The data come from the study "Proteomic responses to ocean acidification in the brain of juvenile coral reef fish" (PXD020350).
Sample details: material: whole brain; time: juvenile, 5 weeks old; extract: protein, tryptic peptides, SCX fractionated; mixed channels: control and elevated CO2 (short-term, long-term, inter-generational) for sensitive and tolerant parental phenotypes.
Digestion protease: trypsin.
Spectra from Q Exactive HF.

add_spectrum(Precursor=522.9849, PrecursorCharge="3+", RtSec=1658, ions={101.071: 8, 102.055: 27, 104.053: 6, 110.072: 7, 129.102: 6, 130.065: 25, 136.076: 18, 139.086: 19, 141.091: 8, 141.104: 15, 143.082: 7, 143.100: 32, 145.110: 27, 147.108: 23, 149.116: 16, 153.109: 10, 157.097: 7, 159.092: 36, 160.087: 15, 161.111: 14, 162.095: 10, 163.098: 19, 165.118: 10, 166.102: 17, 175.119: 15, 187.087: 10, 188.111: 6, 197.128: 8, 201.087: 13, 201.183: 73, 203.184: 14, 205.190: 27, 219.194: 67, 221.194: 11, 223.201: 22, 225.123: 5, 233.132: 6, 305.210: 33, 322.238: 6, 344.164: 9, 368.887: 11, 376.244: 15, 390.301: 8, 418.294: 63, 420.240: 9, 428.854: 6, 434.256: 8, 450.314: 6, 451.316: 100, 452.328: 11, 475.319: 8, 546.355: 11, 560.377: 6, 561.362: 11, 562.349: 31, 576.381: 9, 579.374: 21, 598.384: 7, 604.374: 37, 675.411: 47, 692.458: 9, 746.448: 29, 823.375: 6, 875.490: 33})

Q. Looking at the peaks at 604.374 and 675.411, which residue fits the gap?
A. The distance between the peaks is 71.037, which fits the residue mass of alanine (A), 71.037.

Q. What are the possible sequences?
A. [iTRAQ8plex]-LWAAELQK[iTRAQ8plex] (0.99)

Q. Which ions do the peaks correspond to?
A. 101.071 = imm. Q; 102.055 = imm. E; 159.092 = imm. W; 305.210 = whole tag; 390.301 = a1+; 418.294 = b1+; 451.316 = y1+; 561.362 = y2-H2O+; 562.349 = y2-NH3+; 576.381 = a2+; 579.374 = y2+; 604.374 = b2+; 675.411 = b3+; 692.458 = y3+; 746.448 = b4+; 875.490 = b5+

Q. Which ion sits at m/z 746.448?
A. m/z 746.448 is identified as b4+, representing the first 4 residues (LWAA), charge 1+.

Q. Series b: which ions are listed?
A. b1, b2, b3, b4 and b5.